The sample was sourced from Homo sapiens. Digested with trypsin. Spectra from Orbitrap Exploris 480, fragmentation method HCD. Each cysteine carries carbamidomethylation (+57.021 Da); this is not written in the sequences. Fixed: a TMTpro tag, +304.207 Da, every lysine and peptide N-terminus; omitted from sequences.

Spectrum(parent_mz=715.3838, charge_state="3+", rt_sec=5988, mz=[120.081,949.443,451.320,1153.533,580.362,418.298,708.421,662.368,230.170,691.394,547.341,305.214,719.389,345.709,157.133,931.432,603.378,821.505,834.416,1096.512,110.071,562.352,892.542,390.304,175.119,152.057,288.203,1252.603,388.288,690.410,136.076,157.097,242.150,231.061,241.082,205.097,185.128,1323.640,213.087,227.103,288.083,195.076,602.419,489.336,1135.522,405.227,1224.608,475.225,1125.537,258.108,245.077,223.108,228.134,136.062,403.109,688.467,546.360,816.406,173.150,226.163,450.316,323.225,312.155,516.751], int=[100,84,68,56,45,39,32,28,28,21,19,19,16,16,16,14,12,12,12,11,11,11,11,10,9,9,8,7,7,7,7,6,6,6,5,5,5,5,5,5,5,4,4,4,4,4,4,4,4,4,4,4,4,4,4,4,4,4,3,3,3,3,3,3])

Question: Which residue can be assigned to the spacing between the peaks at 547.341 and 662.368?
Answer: The separation is 115.027, consistent with aspartate (D) at residue mass 115.027.

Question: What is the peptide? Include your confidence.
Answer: {"IEDGN(+0.98)DFGVAIQEK": 0.99}

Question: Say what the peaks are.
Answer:
imm(F) 120.081
internal GV 157.097
internal AI-CO 157.133
internal AI 185.128
internal FG 205.097
y1++ 226.163
internal GVA 228.134
internal N(+0.98)D 231.061
internal IQ 242.150
internal ED 245.077
internal QE 258.108
internal DGN(+0.98) 288.083
tag ion 305.214
y3-H2O++ 345.709
a1 390.304
internal DGN(+0.98)D 403.109
b1 418.298
y1 451.320
b2 547.341
y2-H2O 562.352
y2 580.362
b3 662.368
y3-H2O 690.410
y3-NH3 691.394
y3 708.421
b4 719.389
b5-H2O 816.406
y4 821.505
b5 834.416
y5 892.542
b6-H2O 931.432
b6 949.443
b7 1096.512
a8 1125.537
b8-H2O 1135.522
b8 1153.533
a9 1224.608
b9 1252.603
b10 1323.640

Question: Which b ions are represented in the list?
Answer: b1, b2, b3, b4, b5, b6, b7, b8, b9 and b10.

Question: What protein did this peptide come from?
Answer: Proteasome activator complex subunit 2 (PSME2, Q9UL46), residues 132 to 145.